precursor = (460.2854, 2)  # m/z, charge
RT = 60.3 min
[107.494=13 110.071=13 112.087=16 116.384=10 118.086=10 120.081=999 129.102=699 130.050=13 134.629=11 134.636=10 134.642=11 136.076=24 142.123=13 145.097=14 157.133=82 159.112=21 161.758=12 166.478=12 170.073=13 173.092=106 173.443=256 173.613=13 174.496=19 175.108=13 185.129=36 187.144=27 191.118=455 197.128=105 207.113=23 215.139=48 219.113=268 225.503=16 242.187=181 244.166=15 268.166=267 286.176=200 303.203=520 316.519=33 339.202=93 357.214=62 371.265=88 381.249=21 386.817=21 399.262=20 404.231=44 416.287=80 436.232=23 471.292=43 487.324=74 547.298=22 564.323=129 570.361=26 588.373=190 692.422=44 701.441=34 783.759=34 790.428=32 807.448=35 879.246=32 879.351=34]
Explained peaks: y1 118.086, imm(F) 120.081, internal TA-CO 145.097, internal AI-CO 157.133, internal TA 173.092, y2 175.108, internal AI 185.129, internal IT-CO 187.144, a2 191.118, internal IT-H2O 197.128, internal IT 215.139, b2 219.113, internal IK 242.187, y5^2 244.166, y3-NH3 286.176, y3 303.203, internal AITA 357.214, y4-NH3 399.262, y4 416.287, y5 487.324, y6-H2O 570.361, y6 588.373
Call: FAITAIKGV [99%]
PTMs: none | Chemical formula: C44H74N10O11 | Theoretical neutral mass: 918.5539 Da | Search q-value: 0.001 | Protein: Small ribosomal subunit protein uS13 (RPS18, P62269) | Protein positions: 28-36 | Protein's organism: Homo sapiens | Neutral mass: 918.556 Da | Order not fixed by the main ion series: F1-A2

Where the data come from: Organism: Homo sapiens. HLA class I immunopeptidome of a patient-derived epithelioid mesothelioma cell line, explored to find candidate tumor antigens (cancer testis antigens, endogenous retrovirus-derived and modified peptides) for vaccines. HLA-I peptides were immunoprecipitated from one cell line and fractionated into 10 pooled RP-HPLC fractions, each analysed by LC-MS/MS. Sample preparation did not include digestion with a protease. Mass spectrometer: Orbitrap Fusion.